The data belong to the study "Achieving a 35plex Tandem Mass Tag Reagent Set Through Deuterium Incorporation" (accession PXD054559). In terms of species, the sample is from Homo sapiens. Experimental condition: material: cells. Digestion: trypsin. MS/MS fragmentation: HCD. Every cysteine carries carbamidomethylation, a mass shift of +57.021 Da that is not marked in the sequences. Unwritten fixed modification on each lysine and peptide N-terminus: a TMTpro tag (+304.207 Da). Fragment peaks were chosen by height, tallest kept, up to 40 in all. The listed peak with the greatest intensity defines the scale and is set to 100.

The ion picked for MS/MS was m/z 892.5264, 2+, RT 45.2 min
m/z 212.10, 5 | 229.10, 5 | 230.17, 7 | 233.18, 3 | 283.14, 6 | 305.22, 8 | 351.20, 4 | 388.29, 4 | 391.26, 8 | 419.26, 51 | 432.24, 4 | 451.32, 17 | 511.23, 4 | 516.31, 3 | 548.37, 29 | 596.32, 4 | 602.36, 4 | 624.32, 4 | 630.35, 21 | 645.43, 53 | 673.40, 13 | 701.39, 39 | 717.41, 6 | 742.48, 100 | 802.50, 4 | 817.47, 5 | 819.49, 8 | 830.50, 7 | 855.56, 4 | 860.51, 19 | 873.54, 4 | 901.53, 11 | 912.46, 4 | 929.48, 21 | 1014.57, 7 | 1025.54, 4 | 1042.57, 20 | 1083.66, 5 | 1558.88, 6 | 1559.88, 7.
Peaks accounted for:
  451.32 y1
  548.37 y2
  645.43 y3
  742.48 y4
  855.56 y5
  1083.66 y7
  419.26 b1
  516.31 b2
  630.35 b3
  701.39 b4
  929.48 b6
  1042.57 b7
  912.46 b6-NH3
  1025.54 b7-NH3
  391.26 a1
  602.36 a3
  673.40 a4
  1014.57 a7
  212.10 PN internal
  229.10 PM internal
  283.14 PNA internal
  511.23 PNAPM internal
  624.32 PNAPML internal
  305.22 intact tag
Peptide: NPNAPMLPPPK
Assignment confidence: very high
Elemental formula: C69[13C]14H136N16[15N]4O20S
Mass error: +4.0 ppm
Matched intensity: 81%
Bonds covered: 9 of 10
From protein: U2 snRNP-associated SURP motif-containing protein (U2SURP, O15042)
Protein positions: 393-403
Measured neutral mass: 1783.038 Da
Order not fixed by the main ion series: P5-M6